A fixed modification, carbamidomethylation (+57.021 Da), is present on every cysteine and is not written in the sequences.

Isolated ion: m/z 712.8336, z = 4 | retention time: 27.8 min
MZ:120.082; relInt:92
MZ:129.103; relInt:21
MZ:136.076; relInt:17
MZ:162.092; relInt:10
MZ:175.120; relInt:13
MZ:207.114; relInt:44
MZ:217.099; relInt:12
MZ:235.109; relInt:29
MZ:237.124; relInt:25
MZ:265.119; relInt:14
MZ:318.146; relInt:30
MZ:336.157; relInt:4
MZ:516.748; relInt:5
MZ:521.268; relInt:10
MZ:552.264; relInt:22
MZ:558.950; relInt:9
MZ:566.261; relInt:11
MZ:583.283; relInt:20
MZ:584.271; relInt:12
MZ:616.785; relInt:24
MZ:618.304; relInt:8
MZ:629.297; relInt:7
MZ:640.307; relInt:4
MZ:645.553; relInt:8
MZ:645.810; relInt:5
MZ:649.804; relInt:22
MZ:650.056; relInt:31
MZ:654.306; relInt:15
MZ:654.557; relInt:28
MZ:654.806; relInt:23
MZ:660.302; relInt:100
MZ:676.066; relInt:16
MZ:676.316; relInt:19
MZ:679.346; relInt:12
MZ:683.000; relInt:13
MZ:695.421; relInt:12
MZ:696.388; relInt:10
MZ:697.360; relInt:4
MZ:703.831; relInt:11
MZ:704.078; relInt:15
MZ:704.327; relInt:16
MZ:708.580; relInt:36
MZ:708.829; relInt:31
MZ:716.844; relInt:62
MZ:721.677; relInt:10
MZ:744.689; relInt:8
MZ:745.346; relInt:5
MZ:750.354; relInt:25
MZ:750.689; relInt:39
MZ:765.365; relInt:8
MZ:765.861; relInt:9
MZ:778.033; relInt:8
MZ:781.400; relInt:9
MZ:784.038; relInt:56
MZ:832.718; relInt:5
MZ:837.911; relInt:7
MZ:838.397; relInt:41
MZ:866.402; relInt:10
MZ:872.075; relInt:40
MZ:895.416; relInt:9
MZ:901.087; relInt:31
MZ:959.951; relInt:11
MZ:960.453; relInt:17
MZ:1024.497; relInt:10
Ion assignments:
mz,ion
175.12,y1 +R
516.75,y10 2+
552.26,y11 2+ +A
616.79,y12 2+ +E
660.30,y13 2+ +S
716.84,y14 2+ +L
837.91,y16 2+ +NK
558.95,y16 3+
959.95,y18 2+ +DE
640.31,y18 3+
683.00,y19 3+ +K
750.35,y21 3+ +SD
784.04,y22 3+ +T
838.40,y23 3+ +Y
872.08,y24 3+ +T
901.09,y25 3+ +S
676.07,y25 4+
235.11,b2 +FS
336.16,b3 +T
708.83,b12 2+
765.37,b13 2+ +L
654.31,b18 3+
217.10,b2-H2O
318.15,b3-H2O
207.11,a2
708.58,precursor-NH3 4+
237.12,int. TY-CO
265.12,int. TY
120.08,Imm-F
136.08,Imm-Y
676.32,y25 4+ iso1
750.69,y21 3+ iso1
765.86,b13 2+ iso1
960.45,y18 2+ iso1
Peptide: FSTYTSDKDENKLSEASGGRAENGER (99%)
Modified residues: none
Monoisotopic mass: 2847.2907 Da
Intensity explained: 71%
Observed mass: 2847.305 Da

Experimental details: organism=Homo sapiens. Sample details: extract: whole proteome; method: triplex SILAC (light/medium/heavy), basic reversed-phase fractionation, Q Exactive; silac mix: light DMSO, medium lenalidomide 1 uM, heavy lenalidomide 10 uM; fraction: 14. Protease for the digest: trypsin. Fragmentation used: HCD.